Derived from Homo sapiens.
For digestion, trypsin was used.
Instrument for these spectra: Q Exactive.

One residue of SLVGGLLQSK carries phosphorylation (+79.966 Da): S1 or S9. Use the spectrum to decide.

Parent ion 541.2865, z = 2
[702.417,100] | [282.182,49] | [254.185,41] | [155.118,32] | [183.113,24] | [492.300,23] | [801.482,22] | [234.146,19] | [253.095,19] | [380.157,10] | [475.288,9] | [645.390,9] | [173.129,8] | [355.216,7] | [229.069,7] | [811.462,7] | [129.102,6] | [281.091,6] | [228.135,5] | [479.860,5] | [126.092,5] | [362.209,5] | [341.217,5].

The site turns out to be S1: S(+79.97)LVGGLLQSK. The ion evidence from y2 at 234.146, y7 at 702.417 and y8 at 801.482 matches a modified S1 and not a modification on S9.

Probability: 0.99
Labelled peaks: y1-18 at 129.102; b2-98 at 183.113; internal GGL at 228.135; y2 at 234.146; a2 at 253.095; b2 at 281.091; b3-98 at 282.182; internal GGLL at 341.217; y3 at 362.209; b3 at 380.157; y4 at 475.288; precursor-98(2+) at 492.300; y6 at 645.390; y7 at 702.417; y8 at 801.482